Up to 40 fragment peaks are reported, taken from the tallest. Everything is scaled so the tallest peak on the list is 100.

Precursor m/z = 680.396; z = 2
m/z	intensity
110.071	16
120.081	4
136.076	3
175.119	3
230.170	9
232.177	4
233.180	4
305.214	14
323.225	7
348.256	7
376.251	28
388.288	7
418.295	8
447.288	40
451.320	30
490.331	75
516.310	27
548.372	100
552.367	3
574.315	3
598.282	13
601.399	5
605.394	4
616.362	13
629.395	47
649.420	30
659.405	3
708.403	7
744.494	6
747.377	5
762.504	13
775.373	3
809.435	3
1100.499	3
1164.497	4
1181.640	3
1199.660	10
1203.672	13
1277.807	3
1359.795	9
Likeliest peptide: (+304.21)-AAC(+47.98)LTPK(+304.21)
P(correct): 0.90
PTMs: a TMTpro tag on the N-terminus, trioxidation on C3 and a TMTpro tag on K7 | Elemental formula: C46[13C]14H104N10[15N]4O18S | Theoretical neutral mass: 1358.7725 Da | Bond coverage: 6 of 6 | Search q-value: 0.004 | From protein: Albumin (Alb, P02770) | Residues whose order the peaks leave open: none
Annotation:
110.071	16	unknown
120.081	4	unknown
136.076	3	unknown
175.119	3	unknown
230.170	9	unknown
232.177	4	unknown
233.180	4	unknown
305.214	14	tag ion
323.225	7	unknown
348.256	7	a1+
376.251	28	b1+
388.288	7	unknown
418.295	8	unknown
447.288	40	b2+
451.320	30	y1+
490.331	75	unknown
516.310	27	unknown
548.372	100	y2+
552.367	3	unknown
574.315	3	unknown
598.282	13	b3+
601.399	5	unknown
605.394	4	unknown
616.362	13	unknown
629.395	47	unknown
649.420	30	y3+
659.405	3	unknown
708.403	7	unknown
744.494	6	y4-H2O+
747.377	5	unknown
762.504	13	y4+
775.373	3	unknown
809.435	3	unknown
1100.499	3	unknown
1164.497	4	unknown
1181.640	3	unknown
1199.660	10	unknown
1203.672	13	unknown
1277.807	3	unknown
1359.795	9	unknown

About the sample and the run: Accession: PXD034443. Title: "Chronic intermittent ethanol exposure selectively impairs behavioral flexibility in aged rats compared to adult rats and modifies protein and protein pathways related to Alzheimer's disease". Sample from Rattus norvegicus. Experimental condition: material: hippocampus; time: aged (70 weeks old at start); tmt mix: ethanol gavage and water gavage rats; fraction: 17. Protein cleavage by trypsin. The instrument was Q Exactive HF.